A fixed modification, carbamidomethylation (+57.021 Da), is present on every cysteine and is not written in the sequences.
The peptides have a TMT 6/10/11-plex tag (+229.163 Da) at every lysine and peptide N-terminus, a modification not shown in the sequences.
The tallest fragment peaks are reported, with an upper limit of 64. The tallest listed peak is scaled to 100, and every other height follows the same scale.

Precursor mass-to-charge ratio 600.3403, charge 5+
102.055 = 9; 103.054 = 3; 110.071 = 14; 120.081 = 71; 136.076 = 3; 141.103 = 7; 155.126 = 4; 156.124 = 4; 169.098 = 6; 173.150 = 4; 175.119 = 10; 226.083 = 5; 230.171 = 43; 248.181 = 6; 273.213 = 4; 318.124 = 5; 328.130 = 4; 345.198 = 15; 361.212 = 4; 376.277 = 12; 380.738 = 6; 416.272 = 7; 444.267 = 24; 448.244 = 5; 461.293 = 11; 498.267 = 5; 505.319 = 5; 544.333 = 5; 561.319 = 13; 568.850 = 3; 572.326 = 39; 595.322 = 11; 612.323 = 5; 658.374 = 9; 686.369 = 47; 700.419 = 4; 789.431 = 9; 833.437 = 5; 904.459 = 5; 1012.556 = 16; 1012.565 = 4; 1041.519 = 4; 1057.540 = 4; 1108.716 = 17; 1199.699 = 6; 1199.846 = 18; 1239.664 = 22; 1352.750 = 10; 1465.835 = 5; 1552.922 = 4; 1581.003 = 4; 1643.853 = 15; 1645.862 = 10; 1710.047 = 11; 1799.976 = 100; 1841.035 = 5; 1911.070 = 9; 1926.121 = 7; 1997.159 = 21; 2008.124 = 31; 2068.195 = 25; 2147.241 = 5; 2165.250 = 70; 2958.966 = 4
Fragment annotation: y1 +K 376.277 | y2 +E 505.319 | y5 +KFV 1108.716 | y7 +KD 1581.003 | y8 +E 1710.047 | y10 +TD 1926.121 | y11 +A 1997.159 | y12 +A 2068.195 | y13 +P 2165.250 | b1 +D 345.198 | b2 +V 444.267 | b3 +Q 572.326 | b4 +N 686.369 | b5 +F 833.437 | y13-18 2147.241 | a2 416.272 | a3 544.333 | a4 658.374 | internal PA-28 141.103 | internal PA 169.098 | imm E 102.055 | imm F 120.081 | whole tag 230.171
Peptide call: DVQNFPAATDEKDKFVEK
Conf.: high, 99%
Theoretical neutral mass: 2996.6630 Da; Precursor error: +0.7 ppm; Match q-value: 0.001; Source protein: Protein diaphanous homolog 1 (DIAPH1, O60610); Precursor neutral mass: 2996.665 Da; Order not fixed by the main ion series: T9-D10, K12-D13, K14-V16

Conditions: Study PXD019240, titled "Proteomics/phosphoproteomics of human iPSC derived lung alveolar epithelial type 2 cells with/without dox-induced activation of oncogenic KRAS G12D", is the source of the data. The specimen is from Homo sapiens. Sample conditions: strain: iPSC line with NKX2-1 GFP and SFTPC tdTomato reporters; material: iPSC-derived alveolar epithelial type 2 cells; genotype: doxycycline-inducible KRAS G12D in AAVS1; extract: whole proteome; tmt mix: doxycycline vs vehicle. Cleaved with trypsin. Instrument of acquisition: Q Exactive HF-X. Fragment m/z values are singly charged equivalents where a charge could be assigned, and as recorded otherwise.